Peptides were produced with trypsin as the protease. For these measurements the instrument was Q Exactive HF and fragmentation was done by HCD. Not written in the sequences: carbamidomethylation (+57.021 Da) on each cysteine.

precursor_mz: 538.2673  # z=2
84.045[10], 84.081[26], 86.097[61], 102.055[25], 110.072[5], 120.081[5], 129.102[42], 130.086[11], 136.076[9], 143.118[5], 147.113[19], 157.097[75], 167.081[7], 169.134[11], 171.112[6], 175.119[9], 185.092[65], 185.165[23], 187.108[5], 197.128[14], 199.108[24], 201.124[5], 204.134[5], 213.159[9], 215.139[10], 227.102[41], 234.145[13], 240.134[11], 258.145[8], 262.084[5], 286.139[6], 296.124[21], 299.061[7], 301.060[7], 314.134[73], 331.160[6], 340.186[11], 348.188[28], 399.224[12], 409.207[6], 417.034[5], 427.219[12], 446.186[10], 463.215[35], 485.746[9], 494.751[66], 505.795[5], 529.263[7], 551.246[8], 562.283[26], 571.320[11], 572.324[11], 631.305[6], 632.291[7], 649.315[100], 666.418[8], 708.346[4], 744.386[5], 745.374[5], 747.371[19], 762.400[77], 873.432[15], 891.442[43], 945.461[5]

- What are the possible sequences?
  {"SPELSVDNSK": 0.99}

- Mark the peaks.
  147.113 [y1]; 234.145 [y2]; 348.188 [y3]; 463.215 [y4]; 562.283 [y5]; 649.315 [y6]; 762.400 [y7]; 891.442 [y8]; 494.751 [y9++]; 185.092 [b2]; 314.134 [b3]; 427.219 [b4]; 129.102 [y1-H2O]; 130.086 [y1-NH3]; 331.160 [y3-NH3]; 446.186 [y4-NH3]; 631.305 [y6-H2O]; 632.291 [y6-NH3]; 744.386 [y7-H2O]; 745.374 [y7-NH3]; 873.432 [y8-H2O]; 485.746 [y9-H2O++]; 167.081 [b2-H2O]; 296.124 [b3-H2O]; 409.207 [b4-H2O]; 157.097 [a2]; 286.139 [a3]; 399.224 [a4]; 529.263 [prec-H2O++]; 187.108 [internal SV]; 199.108 [internal PE-CO]; 201.124 [internal LS]; 227.102 [internal PE]; 340.186 [internal PEL]; 84.045 [immonium E-H2O]; 84.081 [immonium K-NH3]; 86.097 [immonium L/I]; 102.055 [immonium E]

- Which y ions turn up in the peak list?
  y1, y2, y3, y4, y5, y6, y7, y8 and y9.

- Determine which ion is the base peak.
  The ion at m/z 649.315 is y6, corresponding to the last 6 residues (SVDNSK), charge 1+.

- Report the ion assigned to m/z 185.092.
  The signal at m/z 185.092 corresponds to b2, namely the first 2 residues (SP), charge 1+.

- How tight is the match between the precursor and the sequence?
  The theoretical m/z is 538.2669, which gives an error of +0.7 ppm.